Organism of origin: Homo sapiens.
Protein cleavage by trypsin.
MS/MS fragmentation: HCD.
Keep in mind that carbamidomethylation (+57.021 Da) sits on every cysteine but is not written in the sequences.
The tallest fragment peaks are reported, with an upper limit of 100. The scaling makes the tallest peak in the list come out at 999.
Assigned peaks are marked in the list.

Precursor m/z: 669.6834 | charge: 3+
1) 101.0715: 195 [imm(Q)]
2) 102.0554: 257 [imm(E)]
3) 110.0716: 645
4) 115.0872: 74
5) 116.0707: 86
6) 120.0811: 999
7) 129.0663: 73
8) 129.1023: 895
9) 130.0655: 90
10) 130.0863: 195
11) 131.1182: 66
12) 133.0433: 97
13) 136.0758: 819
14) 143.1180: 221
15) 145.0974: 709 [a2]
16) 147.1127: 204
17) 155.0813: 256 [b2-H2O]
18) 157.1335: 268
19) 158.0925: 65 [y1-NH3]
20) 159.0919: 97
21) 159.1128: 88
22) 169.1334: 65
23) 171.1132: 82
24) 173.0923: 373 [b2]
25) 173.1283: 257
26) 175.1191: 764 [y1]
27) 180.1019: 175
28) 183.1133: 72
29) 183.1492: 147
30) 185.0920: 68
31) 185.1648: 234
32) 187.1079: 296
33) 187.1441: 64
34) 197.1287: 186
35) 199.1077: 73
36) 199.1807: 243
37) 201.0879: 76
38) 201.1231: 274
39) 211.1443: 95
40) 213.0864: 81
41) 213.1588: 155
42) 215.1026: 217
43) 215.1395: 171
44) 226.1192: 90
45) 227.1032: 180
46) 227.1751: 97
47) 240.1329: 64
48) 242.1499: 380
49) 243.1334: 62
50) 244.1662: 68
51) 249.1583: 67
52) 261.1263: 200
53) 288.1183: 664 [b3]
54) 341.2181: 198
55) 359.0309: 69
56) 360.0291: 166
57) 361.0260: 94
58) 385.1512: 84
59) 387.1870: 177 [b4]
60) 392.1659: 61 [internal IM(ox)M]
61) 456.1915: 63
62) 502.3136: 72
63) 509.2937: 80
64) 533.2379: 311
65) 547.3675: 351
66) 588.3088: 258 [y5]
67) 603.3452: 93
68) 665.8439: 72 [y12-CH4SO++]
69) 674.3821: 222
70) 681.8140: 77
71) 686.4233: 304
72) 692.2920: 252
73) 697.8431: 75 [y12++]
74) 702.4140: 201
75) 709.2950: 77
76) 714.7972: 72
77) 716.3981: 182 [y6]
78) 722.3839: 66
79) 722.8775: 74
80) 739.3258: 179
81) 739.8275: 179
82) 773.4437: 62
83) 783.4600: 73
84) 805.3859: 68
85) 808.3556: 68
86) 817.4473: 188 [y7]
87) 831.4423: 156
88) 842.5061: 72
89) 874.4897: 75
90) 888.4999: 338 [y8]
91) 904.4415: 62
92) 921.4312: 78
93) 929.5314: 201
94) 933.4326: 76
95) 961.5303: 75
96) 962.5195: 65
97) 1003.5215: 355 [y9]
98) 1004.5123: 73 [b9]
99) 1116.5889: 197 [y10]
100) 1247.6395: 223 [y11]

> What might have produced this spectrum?
TADVIIM(ox)MLDATKGEVQR [probable, 95%]; TADVIIMM(ox)LDATKGEVQR [unlikely, 5%]

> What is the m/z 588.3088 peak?
The peak at m/z 588.3088 is assigned to y5, which represents the last 5 residues (GEVQR), charge 1+.

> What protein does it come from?
Developmentally-regulated GTP-binding protein 2 (DRG2, P55039), residues 139 to 156.